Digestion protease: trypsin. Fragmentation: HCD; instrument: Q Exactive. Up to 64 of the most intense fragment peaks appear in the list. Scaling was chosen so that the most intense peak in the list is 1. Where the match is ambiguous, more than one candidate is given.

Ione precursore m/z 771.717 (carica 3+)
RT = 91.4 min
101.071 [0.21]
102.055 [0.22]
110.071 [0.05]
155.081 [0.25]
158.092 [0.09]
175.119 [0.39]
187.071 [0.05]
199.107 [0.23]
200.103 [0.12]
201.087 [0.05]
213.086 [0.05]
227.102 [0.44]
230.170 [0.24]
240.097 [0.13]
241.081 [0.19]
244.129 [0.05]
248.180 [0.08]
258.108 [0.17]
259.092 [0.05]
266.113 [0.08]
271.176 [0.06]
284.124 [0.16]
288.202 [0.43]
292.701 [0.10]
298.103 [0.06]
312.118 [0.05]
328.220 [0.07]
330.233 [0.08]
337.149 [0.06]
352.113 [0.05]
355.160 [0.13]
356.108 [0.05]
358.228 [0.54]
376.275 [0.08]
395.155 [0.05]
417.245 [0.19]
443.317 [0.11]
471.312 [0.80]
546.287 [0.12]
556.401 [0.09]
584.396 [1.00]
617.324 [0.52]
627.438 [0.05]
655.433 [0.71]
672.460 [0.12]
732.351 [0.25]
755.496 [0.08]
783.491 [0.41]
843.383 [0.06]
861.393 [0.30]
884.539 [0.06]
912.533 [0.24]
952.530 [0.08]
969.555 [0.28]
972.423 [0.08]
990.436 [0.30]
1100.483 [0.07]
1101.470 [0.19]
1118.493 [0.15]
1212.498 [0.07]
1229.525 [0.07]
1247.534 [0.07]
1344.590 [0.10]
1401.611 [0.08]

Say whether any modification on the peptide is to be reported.
Yes, it is modified: a TMT 6/10/11-plex tag on the N-terminus.

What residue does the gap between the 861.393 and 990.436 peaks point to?
Gap 129.043: glutamate (E), residue mass 129.043.

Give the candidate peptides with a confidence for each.
[+229.1629]-QLLAQEGPEQEEDAEELR
Certainty: near certain, 99%
Other contenders: nothing close

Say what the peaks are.
imm(Q) at 101.07; imm(E) at 102.06; int(GP) at 155.08; y1-NH3 at 158.09; y1 at 175.12; int(EG) at 187.07; int(PE-CO) at 199.11; int(AQ) at 200.10; int(AE) at 201.09; int(PE) at 227.10; intact tag at 230.17; int(QE-H2O) at 240.10; int(EE-H2O) at 241.08; int(QE) at 258.11; int(EE) at 259.09; int(EGP-H2O) at 266.11; y2-NH3 at 271.18; int(EGP) at 284.12; y2 at 288.20; a1 at 330.23; int(PEQ-H2O) at 337.15; int(PEQ) at 355.16; b1 at 358.23; y3 at 417.25; a2 at 443.32; b2 at 471.31; y4 at 546.29; a3 at 556.40; b3 at 584.40; y5 at 617.32; a4 at 627.44; b4 at 655.43; y6 at 732.35; a5 at 755.50; b5 at 783.49; y7-H2O at 843.38; y7 at 861.39; a6 at 884.54; b6 at 912.53; b7-NH3 at 952.53; b7 at 969.56; y8-H2O at 972.42; y8 at 990.44; y9-H2O at 1100.48; y9-NH3 at 1101.47; y9 at 1118.49; y10-H2O at 1229.53; y10 at 1247.53; y11 at 1344.59; y12 at 1401.61

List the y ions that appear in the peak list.
y1, y2, y3, y4, y5, y6, y7, y8, y9, y10, y11 and y12.

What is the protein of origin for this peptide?
Rho guanine nucleotide exchange factor 11 (Arhgef11, Q68FM7), residues 1173 to 1190.

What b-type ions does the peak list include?
b1, b2, b3, b4, b5, b6 and b7.